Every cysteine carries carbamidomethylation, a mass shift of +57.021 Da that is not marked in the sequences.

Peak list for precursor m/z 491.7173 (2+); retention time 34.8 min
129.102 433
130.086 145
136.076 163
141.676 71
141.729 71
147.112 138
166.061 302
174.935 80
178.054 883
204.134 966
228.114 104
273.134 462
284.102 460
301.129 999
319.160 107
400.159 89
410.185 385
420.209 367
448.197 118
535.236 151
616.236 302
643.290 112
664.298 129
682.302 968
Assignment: YHFDTDGK
Conf.: 99%
Next best: none close
Modifications: none | Mass error: +0.9 ppm | Intensity explained: 70% | Cleavages seen: 7 of 7 | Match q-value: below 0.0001 | From protein: Paternally-expressed gene 3 protein (PEG3, Q9GZU2) | Organism: Homo sapiens | Measured neutral mass: 981.420 Da | Residues whose order the peaks leave open: none
Interpreted peaks:
  147.112 y1 +K
  204.134 y2 +G
  319.160 y3 +D
  420.209 y4 +T
  535.236 y5 +D
  682.302 y6 +F
  410.185 y7^2 +H
  301.129 b2 +YH
  448.197 b3 +F
  129.102 y1-18
  130.086 y1-17
  664.298 y6-18
  273.134 a2
  400.159 int(HFD)
  136.076 imm(Y)

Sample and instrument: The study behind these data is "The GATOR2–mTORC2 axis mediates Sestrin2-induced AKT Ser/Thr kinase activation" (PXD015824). The sample was sourced from Homo sapiens. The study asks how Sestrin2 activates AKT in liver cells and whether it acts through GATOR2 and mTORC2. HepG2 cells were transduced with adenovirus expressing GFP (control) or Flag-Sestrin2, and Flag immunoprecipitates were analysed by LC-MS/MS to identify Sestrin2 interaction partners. The sample: strain: HepG2; material: cell lysate; extract: anti-Flag pull-down; time: 24 h after adenovirus. The proteins had been digested by trypsin. The instrument in this experiment was Orbitrap Fusion; ions were fragmented by HCD.